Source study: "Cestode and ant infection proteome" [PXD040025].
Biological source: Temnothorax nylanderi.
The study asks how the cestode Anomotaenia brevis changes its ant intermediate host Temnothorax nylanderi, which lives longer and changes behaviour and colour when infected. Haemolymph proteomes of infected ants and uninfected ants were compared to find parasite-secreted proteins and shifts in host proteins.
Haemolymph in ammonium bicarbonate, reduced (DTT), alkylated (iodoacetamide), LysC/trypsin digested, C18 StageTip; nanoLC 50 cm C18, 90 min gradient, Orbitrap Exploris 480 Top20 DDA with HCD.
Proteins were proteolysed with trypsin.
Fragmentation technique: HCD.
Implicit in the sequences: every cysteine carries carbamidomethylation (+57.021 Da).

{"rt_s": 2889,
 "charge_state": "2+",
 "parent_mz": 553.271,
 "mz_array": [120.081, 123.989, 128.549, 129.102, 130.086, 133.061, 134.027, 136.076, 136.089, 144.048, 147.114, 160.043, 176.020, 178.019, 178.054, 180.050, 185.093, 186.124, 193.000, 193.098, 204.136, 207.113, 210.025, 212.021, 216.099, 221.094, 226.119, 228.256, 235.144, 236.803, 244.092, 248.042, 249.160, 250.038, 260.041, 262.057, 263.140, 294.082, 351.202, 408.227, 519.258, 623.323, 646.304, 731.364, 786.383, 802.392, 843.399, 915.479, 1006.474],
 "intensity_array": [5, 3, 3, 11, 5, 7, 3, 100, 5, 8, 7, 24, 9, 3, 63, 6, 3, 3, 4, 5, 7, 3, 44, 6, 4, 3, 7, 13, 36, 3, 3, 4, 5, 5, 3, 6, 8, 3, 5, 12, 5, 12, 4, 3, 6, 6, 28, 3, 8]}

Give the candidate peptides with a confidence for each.
1. VYGYSQGFGK: high, 99%

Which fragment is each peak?
F immonium = 120.081; y1-H2O = 129.102; y1-NH3 = 130.086; Y immonium = 136.076; y1 = 147.114; y2-H2O = 186.124; int. YG-CO = 193.098; y2 = 204.136; int. SQ = 216.099; int. YG = 221.094; a2 = 235.144; b2 = 263.140; y3 = 351.202; y4 = 408.227; y5-NH3 = 519.258; y6 = 623.323; y7 = 786.383; y8 = 843.399; y9 = 1006.474